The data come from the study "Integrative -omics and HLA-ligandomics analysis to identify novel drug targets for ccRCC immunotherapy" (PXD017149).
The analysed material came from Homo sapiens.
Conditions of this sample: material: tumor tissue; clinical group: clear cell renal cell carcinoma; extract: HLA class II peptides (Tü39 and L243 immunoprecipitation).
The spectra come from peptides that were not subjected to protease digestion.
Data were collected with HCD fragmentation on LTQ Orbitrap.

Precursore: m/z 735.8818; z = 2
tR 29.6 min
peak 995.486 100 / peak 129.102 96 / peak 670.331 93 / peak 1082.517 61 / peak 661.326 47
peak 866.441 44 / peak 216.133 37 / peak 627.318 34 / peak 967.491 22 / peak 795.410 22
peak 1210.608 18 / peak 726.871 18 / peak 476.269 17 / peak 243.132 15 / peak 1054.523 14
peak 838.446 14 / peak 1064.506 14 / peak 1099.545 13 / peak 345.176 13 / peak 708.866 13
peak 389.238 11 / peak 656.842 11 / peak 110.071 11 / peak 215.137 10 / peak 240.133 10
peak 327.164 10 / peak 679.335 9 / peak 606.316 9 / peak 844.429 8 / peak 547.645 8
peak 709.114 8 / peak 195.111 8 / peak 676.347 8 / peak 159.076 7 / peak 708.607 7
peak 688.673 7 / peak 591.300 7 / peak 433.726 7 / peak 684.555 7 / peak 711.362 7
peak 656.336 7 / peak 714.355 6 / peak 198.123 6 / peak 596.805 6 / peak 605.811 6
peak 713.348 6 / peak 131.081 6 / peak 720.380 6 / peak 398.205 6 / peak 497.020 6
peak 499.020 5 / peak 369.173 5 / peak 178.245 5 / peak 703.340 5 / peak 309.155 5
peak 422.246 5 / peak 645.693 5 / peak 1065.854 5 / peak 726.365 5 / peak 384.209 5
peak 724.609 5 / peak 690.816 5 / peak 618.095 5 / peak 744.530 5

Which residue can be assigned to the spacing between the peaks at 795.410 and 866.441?
A difference of 71.031 is observed; it matches alanine (A), residue mass 71.037.

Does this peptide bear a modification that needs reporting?
No, there is none to report.

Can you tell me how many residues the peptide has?
15 residues in total.

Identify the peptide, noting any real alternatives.
SAPRSGAPAAESKEI
Estimated confidence: very high

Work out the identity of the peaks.
389.238 (y3), 476.269 (y4), 676.347 (y6), 844.429 (y8), 656.842 (y13 2+), 159.076 (b2), 627.318 (b7), 795.410 (b9), 398.205 (b9 2+), 866.441 (b10), 433.726 (b10 2+), 995.486 (b11), 1082.517 (b12), 1210.608 (b13), 605.811 (b13 2+), 670.331 (b14 2+), 243.132 (y2-H2O), 1064.506 (b12-H2O), 596.805 (b13-H2O 2+), 661.326 (b14-H2O 2+), 131.081 (a2), 838.446 (a10), 967.491 (a11), 1054.523 (a12), 726.871 (precursor-H2O 2+), 198.123 (int. SK-H2O), 216.133 (int. SK), 240.133 (int. APA), 327.164 (int. ESK-H2O), 345.176 (int. ESK), 369.173 (int. PAAE)

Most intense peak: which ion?
The m/z 995.486 peak is b11, meaning the first 11 residues (SAPRSGAPAAE), charge 1+.

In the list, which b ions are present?
b2, b7, b9, b10, b11, b12, b13 and b14.

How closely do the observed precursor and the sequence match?
Calc. m/z 735.8810, error +1.1 ppm.

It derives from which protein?
14 kDa phosphohistidine phosphatase (PHPT1, Q9NRX4), residues 29 to 43.